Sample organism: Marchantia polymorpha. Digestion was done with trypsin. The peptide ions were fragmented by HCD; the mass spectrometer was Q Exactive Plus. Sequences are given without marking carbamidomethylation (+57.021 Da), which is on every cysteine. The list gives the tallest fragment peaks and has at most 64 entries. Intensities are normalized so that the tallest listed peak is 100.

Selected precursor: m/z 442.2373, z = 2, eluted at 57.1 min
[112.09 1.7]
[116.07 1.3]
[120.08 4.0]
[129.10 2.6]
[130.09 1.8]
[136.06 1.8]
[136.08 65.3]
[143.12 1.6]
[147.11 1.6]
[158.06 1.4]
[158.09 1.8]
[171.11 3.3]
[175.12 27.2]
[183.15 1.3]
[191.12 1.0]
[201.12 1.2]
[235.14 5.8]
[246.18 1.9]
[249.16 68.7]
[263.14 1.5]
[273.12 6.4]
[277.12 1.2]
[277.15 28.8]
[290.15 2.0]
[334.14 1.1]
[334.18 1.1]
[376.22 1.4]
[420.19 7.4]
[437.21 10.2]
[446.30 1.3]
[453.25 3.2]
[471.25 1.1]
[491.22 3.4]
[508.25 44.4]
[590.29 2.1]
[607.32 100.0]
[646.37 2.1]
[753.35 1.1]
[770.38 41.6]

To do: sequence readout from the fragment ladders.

The 2+ precursor at m/z 442.2373 corresponds to a neutral mass of 882.460 Da.

y ladder (C-terminus first), start = water + proton (19.018):
y1 175.12: +156.10 = R
y2 290.15: +115.03 = D
y3 437.21: +147.06 = F
y4 508.25: +71.04 = A
y5 607.32: +99.07 = V
y6 770.38: +163.06 = Y
From the final y ion to the whole peptide (MH+): 113.09 = L/I

Stepping through the b ions from the N-terminus, beginning from a proton (1.007):
b2 277.15: +276.14 = a gap that may be L/I + Y (this step gives no order)
b3 376.22: +99.07 = V

This spectrum was matched to IYVAFDR, which has a computed mass of 882.460 Da. Telling L from I takes more than these masses.

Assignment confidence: 99%
Identified fragments: 175.12: y1, 290.15: y2, 437.21: y3, 508.25: y4, 607.32: y5, 770.38: y6, 277.15: b2, 376.22: b3, 158.09: y1-NH3, 273.12: y2-NH3, 420.19: y3-NH3, 491.22: y4-NH3, 590.29: y5-NH3, 753.35: y6-NH3, 249.16: a2, 143.12: int(VA-CO), 171.11: int(VA), 235.14: int(YV-CO), 263.14: int(YV), 334.14: int(AFD), 334.18: int(YVA), 112.09: R-NH3 immonium, 120.08: F immonium, 136.08: Y immonium